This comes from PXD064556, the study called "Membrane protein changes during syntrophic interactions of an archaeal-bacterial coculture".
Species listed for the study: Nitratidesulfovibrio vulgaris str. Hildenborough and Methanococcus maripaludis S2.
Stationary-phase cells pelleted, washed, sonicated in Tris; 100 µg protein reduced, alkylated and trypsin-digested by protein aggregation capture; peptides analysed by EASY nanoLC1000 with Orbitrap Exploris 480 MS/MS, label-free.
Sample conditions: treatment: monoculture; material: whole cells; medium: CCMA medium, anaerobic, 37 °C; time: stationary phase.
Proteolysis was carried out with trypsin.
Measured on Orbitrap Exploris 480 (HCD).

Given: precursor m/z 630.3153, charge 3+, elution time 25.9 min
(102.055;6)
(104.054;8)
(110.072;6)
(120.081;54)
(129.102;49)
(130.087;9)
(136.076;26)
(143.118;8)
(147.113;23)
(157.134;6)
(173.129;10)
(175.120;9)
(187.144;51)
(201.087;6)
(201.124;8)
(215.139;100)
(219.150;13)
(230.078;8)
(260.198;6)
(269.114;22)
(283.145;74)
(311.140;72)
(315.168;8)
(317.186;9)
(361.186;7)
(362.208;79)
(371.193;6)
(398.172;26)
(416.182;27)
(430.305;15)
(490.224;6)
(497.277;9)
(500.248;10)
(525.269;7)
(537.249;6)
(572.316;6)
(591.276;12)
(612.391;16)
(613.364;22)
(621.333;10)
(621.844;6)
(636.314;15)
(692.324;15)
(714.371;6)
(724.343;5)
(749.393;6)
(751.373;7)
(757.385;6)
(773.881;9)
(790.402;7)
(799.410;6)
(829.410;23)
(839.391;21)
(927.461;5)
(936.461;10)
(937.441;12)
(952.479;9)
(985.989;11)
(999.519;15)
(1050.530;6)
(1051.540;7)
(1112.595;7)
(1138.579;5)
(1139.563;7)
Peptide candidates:
  GGDIVGDHSVIFTTEGER [0.90]
Modifications: none; Molecular formula: C80H125N23O30; Calculated mass: 1887.8963 Da; Mass error: +14.7 ppm; Matched intensity: 18%; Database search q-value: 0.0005; Protein: 4-hydroxy-tetrahydrodipicolinate reductase (dapB, Q6LYR5); Protein positions: 212-229; Neutral mass: 1887.924 Da; Residues the ladder does not order: G1-D3, G6-H8, G16-E17
Peak identities: 175.120 -> y1, 361.186 -> y3, 490.224 -> y4, 591.276 -> y5, 692.324 -> y6, 839.391 -> y7, 952.479 -> y8, 1051.540 -> y9, 1138.579 -> y10, 724.343 -> y13++, 773.881 -> y14++, 230.078 -> b3, 937.441 -> b10, 1050.530 -> b11, 102.055 -> imm E, 110.072 -> imm H, 120.081 -> imm F